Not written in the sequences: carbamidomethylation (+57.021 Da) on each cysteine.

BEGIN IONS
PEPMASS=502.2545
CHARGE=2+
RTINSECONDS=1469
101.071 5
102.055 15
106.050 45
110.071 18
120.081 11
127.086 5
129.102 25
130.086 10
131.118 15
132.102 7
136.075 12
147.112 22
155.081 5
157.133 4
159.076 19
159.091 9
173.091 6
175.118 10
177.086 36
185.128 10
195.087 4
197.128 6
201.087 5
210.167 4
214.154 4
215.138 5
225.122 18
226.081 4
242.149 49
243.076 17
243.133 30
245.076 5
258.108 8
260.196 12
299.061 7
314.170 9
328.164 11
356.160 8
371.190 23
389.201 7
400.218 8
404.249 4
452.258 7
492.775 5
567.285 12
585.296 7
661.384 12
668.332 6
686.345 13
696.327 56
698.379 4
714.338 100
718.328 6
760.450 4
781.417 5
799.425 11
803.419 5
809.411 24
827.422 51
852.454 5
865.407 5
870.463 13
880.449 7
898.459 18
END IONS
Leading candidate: EALRDEIAS - 99%
Precursor mass error: -3.7 ppm; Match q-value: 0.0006; From protein: Major antigen-like (LOC116302485, A0A6P8ILG1); Precursor neutral mass: 1002.494 Da; Order taken from the database: E1-A2, R4-D5
Assigned peaks:
y1 +S 106.050
y2 +A 177.086
y7 803.419
b2 +EA 201.087
b3 +L 314.170
b5 +RD 585.296
b6 +E 714.338
b7 +I 827.422
b8 +A 898.459
y2-H2O 159.076
b4-H2O 452.258
b5-H2O 567.285
b6-H2O 696.327
b7-H2O 809.411
b8-H2O 880.449
a1 102.055
a2 173.091
a6 686.345
a7 799.425
a8 870.463
internal-AL-CO 157.133
internal-AL 185.128
internal-EI-CO 215.138
internal-EI-H2O 225.122
internal-EI 243.133
internal-DE 245.076

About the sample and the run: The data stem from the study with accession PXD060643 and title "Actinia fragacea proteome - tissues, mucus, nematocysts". Sampled organism(s): Actinia fragacea. The sample: extract: SDT buffer protein extract, trypsin digest. Protein digestion was performed with trypsin. The fragmentation method was HCD, and the measurements were made on Q Exactive HF.